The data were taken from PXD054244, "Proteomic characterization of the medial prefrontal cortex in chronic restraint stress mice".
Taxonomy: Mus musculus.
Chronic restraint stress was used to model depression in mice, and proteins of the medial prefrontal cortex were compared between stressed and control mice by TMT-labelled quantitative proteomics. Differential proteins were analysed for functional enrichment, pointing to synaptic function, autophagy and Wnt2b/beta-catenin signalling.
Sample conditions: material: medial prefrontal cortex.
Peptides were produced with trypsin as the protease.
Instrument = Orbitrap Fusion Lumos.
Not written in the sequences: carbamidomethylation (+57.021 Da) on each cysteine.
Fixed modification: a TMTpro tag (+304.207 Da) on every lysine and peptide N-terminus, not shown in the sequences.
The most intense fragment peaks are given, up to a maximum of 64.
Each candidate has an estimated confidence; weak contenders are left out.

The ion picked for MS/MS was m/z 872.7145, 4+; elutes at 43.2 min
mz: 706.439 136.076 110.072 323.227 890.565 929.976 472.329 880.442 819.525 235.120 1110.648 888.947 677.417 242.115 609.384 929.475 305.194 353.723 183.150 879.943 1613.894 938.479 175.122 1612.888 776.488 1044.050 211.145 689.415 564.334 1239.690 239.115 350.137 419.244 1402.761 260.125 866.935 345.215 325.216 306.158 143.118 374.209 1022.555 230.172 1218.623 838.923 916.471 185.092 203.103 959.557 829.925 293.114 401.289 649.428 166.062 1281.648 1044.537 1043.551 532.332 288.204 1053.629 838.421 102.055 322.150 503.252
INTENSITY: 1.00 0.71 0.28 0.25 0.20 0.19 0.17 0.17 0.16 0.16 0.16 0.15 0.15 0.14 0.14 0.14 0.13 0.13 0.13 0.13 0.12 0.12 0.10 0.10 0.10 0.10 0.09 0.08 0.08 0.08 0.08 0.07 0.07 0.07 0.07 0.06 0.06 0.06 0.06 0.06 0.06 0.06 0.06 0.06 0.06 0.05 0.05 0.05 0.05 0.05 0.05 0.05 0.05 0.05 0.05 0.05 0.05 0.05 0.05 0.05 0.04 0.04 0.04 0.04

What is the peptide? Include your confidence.
1) TTGIVMDSGDGVTHTVPIYEGYALPHAILR	99%

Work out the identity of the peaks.
y1+ at 175.122; y2+ at 288.204; y3+ at 401.289; y4+ at 472.329; y5+ at 609.384; y5++ at 305.194; y6+ at 706.439; y6++ at 353.723; y7+ at 819.525; y8+ at 890.565; y9+ at 1053.629; y10+ at 1110.648; y11+ at 1239.690; y12+ at 1402.761; y14+ at 1612.888; b3+ at 564.334; b4+ at 677.417; b5+ at 776.488; b7+ at 1022.555; b10+ at 1281.648; b14++ at 838.421; b15++ at 888.947; b16++ at 938.479; b18++ at 1043.551; y6-NH3+ at 689.415; b15-H2O++ at 879.943; b16-H2O++ at 929.475; a4+ at 649.428; internal PI-CO at 183.150; internal PI at 211.145; internal PH at 235.120; internal TH at 239.115; internal YE at 293.114; internal PHA at 306.158; internal YEG at 350.137; internal PIY at 374.209; internal ALPH at 419.244; internal PIYE at 503.252; Imm-E at 102.055; Imm-H at 110.072; Imm-Y at 136.076; b14++ isotope at 838.923; b15-H2O++ isotope at 880.442; b16-H2O++ isotope at 929.976; b18++ isotope at 1044.050; y14+ isotope at 1613.894

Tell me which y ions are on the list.
y1, y2, y3, y4, y5, y6, y7, y8, y9, y10, y11, y12 and y14.

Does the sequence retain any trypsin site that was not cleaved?
Missed sites: 0.

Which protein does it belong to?
Actin, cytoplasmic 2 (Actg1, P63260), residues 148 to 177; it is shared, with other genes numbering 2.

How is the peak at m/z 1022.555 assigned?
The ion observed at m/z 1022.555 is b7+. It represents the first 7 residues (TTGIVMD), charge 1+.